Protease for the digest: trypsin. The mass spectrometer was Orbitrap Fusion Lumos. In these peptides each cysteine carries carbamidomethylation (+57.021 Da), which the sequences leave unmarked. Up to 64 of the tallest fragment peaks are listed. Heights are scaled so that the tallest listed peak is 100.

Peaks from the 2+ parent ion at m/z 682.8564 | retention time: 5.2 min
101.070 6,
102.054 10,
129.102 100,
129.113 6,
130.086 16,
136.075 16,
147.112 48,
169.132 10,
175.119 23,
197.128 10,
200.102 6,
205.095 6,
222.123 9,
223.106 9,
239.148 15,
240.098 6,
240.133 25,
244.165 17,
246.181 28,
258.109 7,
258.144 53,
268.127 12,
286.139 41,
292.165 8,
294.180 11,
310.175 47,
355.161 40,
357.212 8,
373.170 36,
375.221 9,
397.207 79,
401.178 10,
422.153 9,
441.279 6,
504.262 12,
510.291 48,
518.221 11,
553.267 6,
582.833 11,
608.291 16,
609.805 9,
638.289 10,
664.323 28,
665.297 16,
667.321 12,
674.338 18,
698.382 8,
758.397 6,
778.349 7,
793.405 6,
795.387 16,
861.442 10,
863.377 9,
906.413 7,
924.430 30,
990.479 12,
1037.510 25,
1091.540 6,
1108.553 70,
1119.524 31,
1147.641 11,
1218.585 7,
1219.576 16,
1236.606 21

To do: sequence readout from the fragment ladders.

Charge 2+ and m/z 682.8564 put the neutral mass of the precursor at 1363.698 Da.

y-ion ladder, read starting at the C-terminus, from H2O plus a proton (19.018):
y1 147.112: +128.094 = K
y2 246.181: +99.069 = V
y3 375.221: +129.040 = E
y4 504.262: +129.041 = E
y5 667.321: +163.059 = Y
y6 795.387: +128.066 = Q
y7 924.430: +129.043 = E
y8 1037.510: +113.080 = L/I
y9 1108.553: +71.043 = A
y10 1236.606: +128.053 = Q
Whole peptide (MH+) minus the last y ion: 128.10 = K

b series, N-terminal residue first, counted from a proton (1.007):
b? 441.279: +440.272 = an unassigned stretch
b? 698.382: +257.103 = possibly A + W, or C(+57.02) + P, or E + Q (order not shown)
b? 861.442: +163.060 = Y
b? 990.479: +129.037 = E
b? 1119.524: +129.045 = E
b? 1218.585: +99.061 = V
From the final b ion to the whole peptide (MH+ minus water): 128.11 = K

Matched to KQALEQYEEVK, 1363.698 Da calc. The ladders do not distinguish L from I.

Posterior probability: 0.99
Interpreted peaks:
y1: 147.112
y2: 246.181
y3: 375.221
y4: 504.262
y5: 667.321
y6: 795.387
y7: 924.430
y8: 1037.510
y9: 1108.553
y10: 1236.606
b4: 441.279
b6: 698.382
b7: 861.442
b8: 990.479
b9: 1119.524
b10: 1218.585
b10++: 609.805
y1-H2O: 129.102
y1-NH3: 130.086
y3-H2O: 357.212
y6-NH3: 778.349
y7-H2O: 906.413
y9-NH3: 1091.540
y10-NH3: 1219.576
b2-H2O: 239.148
b2-NH3: 240.133
precursor-NH3++: 674.338
internal-YEE: 422.153
immonium Q: 101.070
immonium E: 102.054
immonium Y: 136.075